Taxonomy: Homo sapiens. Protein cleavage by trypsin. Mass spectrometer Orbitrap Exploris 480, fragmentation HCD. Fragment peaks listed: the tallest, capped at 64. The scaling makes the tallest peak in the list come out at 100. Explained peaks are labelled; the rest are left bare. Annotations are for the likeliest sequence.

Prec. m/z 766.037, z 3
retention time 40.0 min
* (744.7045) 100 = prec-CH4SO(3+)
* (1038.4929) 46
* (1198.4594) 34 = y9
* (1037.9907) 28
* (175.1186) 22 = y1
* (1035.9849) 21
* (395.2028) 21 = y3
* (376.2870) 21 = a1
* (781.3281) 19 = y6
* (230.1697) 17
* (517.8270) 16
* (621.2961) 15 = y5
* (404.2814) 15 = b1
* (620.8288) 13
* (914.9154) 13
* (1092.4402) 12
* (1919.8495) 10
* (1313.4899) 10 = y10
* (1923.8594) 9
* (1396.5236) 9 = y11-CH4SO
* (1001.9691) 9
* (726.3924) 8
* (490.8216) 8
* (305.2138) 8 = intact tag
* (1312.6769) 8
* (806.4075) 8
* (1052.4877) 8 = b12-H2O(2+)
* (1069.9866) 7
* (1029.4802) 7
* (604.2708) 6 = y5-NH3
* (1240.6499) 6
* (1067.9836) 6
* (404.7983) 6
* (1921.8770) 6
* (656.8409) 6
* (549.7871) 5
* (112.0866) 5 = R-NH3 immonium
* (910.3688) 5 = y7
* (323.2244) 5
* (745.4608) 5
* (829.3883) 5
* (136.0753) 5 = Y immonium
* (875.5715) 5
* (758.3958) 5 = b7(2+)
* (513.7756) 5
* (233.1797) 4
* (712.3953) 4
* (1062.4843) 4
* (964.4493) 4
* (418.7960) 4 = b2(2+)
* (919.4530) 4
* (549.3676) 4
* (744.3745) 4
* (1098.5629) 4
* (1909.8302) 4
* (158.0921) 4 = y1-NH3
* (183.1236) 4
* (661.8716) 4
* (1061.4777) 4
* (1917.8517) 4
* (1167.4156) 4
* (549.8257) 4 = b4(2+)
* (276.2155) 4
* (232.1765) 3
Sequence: (tmtpro)-VK(tmtpro)M(ox)DC(cam)QEC(cam)PEGYR 0.99
Intensity explained: 47% | Protein's organism: Homo sapiens | Order not fixed by the main ion series: C5-Q6, P9-E10, G11-Y12